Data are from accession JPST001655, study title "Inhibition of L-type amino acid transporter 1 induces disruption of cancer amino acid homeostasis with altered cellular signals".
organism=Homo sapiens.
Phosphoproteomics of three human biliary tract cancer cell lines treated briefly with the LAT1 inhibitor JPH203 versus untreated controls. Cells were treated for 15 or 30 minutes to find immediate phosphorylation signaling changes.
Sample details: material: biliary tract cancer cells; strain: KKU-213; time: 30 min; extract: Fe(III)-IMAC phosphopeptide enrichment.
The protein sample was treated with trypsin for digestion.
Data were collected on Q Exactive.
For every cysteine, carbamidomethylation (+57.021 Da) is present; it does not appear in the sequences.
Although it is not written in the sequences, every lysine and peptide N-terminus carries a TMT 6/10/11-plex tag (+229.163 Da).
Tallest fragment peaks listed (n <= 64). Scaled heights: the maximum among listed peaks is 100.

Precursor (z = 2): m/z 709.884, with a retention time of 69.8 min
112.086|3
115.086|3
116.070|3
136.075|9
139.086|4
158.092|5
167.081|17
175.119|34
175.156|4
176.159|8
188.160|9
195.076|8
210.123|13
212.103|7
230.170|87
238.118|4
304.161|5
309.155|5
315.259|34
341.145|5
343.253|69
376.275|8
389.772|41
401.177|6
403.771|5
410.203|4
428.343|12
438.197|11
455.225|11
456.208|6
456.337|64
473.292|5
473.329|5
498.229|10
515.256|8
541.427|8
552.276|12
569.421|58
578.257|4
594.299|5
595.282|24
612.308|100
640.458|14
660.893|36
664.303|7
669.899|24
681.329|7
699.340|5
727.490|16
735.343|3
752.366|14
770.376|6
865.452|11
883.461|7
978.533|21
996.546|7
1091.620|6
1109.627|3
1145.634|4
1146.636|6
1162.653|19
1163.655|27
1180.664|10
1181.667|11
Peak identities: 175.119 -> y1+, 304.161 -> y2+, 515.256 -> y4+, 612.308 -> y5+, 343.253 -> b1+, 456.337 -> b2+, 569.421 -> b3+, 640.458 -> b4+, 158.092 -> y1-NH3+, 401.177 -> y3-NH3+, 498.229 -> y4-NH3+, 594.299 -> y5-H2O+, 595.282 -> y5-NH3+, 681.329 -> y6-H3PO4+, 752.366 -> y7-H3PO4+, 865.452 -> y8-H3PO4+, 978.533 -> y9-H3PO4+, 315.259 -> a1+, 428.343 -> a2+, 541.427 -> a3+, 660.893 -> p-H3PO4++, 212.103 -> internal-PN, 309.155 -> internal-PPN, 341.145 -> internal-PNE, 438.197 -> internal-PPNE, 112.086 -> immonium R-NH3, 230.170 -> intact tag
Hits:
  LLLAS[+79.9663]PPNER (confidence 0.99)
Theoretical neutral mass: 1417.7533 Da | Bonds covered: 8 of 9 | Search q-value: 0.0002 | From protein: Rho GTPase-activating protein 29 (ARHGAP29, Q52LW3) | Location: 1025-1034